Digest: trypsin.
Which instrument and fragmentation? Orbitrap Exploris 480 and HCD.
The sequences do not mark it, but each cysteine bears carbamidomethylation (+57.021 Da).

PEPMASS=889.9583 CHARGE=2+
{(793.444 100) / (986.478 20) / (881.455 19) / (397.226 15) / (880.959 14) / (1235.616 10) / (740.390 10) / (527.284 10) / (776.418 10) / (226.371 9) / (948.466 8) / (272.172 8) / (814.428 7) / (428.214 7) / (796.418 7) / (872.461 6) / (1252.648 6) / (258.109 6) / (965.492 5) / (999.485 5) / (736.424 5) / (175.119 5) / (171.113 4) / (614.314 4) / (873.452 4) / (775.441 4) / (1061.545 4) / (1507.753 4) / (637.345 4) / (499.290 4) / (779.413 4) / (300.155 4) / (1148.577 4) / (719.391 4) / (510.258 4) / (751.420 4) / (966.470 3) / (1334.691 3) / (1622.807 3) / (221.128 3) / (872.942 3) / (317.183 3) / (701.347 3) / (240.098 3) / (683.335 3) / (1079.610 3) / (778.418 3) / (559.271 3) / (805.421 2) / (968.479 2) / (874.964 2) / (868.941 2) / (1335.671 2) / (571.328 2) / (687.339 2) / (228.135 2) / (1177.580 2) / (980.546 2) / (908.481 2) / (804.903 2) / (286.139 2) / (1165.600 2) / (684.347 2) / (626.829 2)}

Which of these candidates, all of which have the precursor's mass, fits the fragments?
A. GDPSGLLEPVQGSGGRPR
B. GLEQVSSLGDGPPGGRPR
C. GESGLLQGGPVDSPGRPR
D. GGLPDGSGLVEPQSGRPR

B, peptide GLEQVSSLGDGPPGGRPR. Totals of matched b and y ions: 5 for A, 20 for B, 4 for C and 4 for D.

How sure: confident
Marked peaks:
b2 171.113
y1 175.119
internal-QV 228.135
internal-EQ-H2O 240.098
internal-EQ 258.109
y2 272.172
internal-LGD 286.139
b3 300.155
b4 428.214
a5 499.290
b5-NH3 510.258
b5 527.284
b6 614.314
y13^2 626.829
b7-H2O 683.335
b7 701.347
y7-NH3 719.391
y7 736.424
y15^2 740.390
y8-NH3 776.418
y8 793.444
b8-H2O 796.418
y16^2 804.903
b8 814.428
p-H2O^2 880.959
p-NH3^2 881.455
y9 908.481
y10-NH3 948.466
y10 965.492
b10-H2O 968.479
b10 986.478
y11-NH3 1061.545
y12-NH3 1148.577
y12 1165.600
y13-NH3 1235.616
y13 1252.648
y14-NH3 1334.691
b16 1507.753